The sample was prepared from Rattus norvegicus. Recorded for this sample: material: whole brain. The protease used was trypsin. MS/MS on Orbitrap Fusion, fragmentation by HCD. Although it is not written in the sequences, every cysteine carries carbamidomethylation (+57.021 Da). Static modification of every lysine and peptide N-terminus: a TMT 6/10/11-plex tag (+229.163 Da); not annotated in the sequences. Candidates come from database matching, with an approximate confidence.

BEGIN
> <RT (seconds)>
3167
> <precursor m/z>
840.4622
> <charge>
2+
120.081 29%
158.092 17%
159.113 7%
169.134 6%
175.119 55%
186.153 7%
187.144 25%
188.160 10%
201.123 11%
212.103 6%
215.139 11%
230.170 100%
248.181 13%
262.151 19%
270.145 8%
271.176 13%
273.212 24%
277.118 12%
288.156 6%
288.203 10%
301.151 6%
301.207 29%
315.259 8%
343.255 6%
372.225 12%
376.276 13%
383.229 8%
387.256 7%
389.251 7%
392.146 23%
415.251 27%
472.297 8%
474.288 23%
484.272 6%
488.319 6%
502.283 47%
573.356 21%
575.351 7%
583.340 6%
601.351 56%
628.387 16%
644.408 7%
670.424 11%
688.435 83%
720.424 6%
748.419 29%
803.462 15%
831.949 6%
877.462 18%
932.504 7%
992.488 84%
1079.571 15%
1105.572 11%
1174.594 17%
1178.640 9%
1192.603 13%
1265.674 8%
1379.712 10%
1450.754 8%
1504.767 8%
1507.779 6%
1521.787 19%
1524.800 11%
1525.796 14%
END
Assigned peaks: immonium F = 120.081, y1-NH3 = 158.092, y1 = 175.119, internal TL-CO = 187.144, internal LS = 201.123, internal TL = 215.139, tag ion = 230.170, internal SVT-H2O = 270.145, y2-NH3 = 271.176, a1 = 273.212, internal FE = 277.118, internal SVT = 288.156, y2 = 288.203, internal NSV = 301.151, b1 = 301.207, y3-NH3 = 372.225, a2 = 387.256, y3 = 389.251, internal FED = 392.146, b2 = 415.251, a3 = 474.288, b3-H2O = 484.272, y4 = 488.319, b3 = 502.283, a4 = 573.356, y5 = 575.351, b4-H2O = 583.340, b4 = 601.351, y6-H2O = 670.424, y6 = 688.435, a5 = 720.424, b5 = 748.419, y7 = 803.462, prec-NH3^2 = 831.949, b6 = 877.462, y8 = 932.504, b7 = 992.488, y9 = 1079.571, b8 = 1105.572, b9-H2O = 1174.594, y10 = 1178.640, b9 = 1192.603, y11 = 1265.674, y12 = 1379.712
Suggested sequence: ANSVFEDLSVTLR
Estimated confidence: 0.99
Other contenders: none found
PTMs: only the fixed ones
Elemental formula: C71[13C]4H123N18[15N]O24
Mass error: +0.3 ppm